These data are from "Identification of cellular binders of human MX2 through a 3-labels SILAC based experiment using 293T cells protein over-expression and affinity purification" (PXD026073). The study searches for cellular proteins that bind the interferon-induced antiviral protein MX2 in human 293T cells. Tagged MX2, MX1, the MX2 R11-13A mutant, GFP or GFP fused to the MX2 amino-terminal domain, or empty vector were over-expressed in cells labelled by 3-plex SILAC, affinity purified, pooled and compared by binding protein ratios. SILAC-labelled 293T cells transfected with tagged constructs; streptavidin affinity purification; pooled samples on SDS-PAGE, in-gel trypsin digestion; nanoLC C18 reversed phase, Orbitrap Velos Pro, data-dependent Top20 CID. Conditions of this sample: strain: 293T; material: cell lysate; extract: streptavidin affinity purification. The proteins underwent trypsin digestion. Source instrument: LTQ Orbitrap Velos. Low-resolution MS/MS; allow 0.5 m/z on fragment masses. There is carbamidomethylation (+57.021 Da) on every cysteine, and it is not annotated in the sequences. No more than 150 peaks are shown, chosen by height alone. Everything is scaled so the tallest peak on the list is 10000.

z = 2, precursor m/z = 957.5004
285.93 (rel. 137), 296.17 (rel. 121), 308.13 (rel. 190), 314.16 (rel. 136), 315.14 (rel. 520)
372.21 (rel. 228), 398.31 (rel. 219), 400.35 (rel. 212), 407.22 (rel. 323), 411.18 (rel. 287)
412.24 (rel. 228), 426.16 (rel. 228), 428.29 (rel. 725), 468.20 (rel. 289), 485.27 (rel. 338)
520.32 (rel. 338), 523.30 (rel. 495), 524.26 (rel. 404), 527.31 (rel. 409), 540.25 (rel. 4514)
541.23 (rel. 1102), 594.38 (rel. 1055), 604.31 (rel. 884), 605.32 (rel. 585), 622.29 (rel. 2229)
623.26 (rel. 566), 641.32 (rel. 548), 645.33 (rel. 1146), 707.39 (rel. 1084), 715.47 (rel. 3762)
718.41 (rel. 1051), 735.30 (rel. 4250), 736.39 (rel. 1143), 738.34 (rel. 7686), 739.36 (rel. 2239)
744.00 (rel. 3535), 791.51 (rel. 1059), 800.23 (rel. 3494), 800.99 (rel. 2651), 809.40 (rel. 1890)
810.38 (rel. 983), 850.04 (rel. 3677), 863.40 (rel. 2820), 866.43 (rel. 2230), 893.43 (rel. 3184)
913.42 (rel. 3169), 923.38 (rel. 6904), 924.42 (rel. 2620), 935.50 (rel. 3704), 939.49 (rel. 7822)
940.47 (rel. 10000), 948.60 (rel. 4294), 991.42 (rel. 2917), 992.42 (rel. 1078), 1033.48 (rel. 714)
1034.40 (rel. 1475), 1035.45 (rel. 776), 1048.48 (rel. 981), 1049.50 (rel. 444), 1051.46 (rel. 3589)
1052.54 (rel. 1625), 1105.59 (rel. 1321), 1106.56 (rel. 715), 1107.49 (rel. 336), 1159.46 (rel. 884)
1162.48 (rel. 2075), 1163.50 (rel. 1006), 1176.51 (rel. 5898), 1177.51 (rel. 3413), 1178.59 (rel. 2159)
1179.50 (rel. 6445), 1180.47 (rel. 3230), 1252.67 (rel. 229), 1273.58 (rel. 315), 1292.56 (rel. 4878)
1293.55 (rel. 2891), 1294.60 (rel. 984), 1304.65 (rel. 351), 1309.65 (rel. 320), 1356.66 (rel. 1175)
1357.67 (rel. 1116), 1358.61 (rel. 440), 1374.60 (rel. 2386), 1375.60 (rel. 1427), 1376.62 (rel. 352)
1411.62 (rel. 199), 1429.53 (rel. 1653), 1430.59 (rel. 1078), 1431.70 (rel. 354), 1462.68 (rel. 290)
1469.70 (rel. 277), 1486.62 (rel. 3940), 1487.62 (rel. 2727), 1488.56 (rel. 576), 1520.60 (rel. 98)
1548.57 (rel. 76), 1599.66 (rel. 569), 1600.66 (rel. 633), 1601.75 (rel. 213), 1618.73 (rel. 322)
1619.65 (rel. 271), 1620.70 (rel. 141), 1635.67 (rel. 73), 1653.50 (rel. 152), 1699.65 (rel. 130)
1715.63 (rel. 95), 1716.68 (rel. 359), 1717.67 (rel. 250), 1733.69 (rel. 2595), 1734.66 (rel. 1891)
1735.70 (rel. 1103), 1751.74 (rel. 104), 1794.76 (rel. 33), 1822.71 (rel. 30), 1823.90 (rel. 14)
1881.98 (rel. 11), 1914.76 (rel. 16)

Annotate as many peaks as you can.
296.17,y2
315.14,b3
411.18,b4-NH3
426.16,y3-NH3
428.29,b4
468.20,b5-NH3
485.27,b5
523.30,y4-NH3
540.25,y4
541.23,y4 isotope
594.38,a6
604.31,b6-H2O
622.29,b6
641.32,y5
707.39,a7
715.47,y13(2+)
718.41,b7-NH3
735.30,b7
736.39,b7 isotope
738.34,y6
739.36,y6 isotope
744.00,y14(2+)
791.51,y15-H2O(2+)
800.23,y15(2+)
809.40,y7
810.38,y7 isotope
850.04,y16(2+)
863.40,b8
866.43,y8
923.38,y9
924.42,y9 isotope
948.60,precursor-H2O(2+)
991.42,b9
992.42,b9 isotope
1033.48,y10-H2O
1034.40,y10-NH3
1035.45,y10-NH3 isotope
1048.48,b10
1049.50,b10 isotope
1051.46,y10
1052.54,y10 isotope
1105.59,b11
1106.56,b11 isotope
1159.46,b12-NH3
1162.48,y11-NH3
1163.50,y11-NH3 isotope
1176.51,b12
1177.51,b12 isotope
1179.50,y11
1180.47,y11 isotope
1273.58,b13
1292.56,y12
1293.55,y12 isotope
1356.66,b14-H2O
1357.67,b14-H2O isotope
1374.60,b14
1375.60,b14 isotope
1411.62,y13-H2O
1429.53,y13
1430.59,y13 isotope
1469.70,y14-NH3
1486.62,y14
1487.62,y14 isotope
1599.66,y15
1600.66,b16-H2O
1618.73,b16
1619.65,b16 isotope
1716.68,b17-NH3
1717.67,b17-NH3 isotope
1733.69,b17
1734.66,b17 isotope

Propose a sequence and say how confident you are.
{"TNVLGHLQQGGAPTPFDR[+6.0201]": "99%"}

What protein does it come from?
ATP-dependent 6-phosphofructokinase, liver type (PFKL, P17858), residues 655 to 672.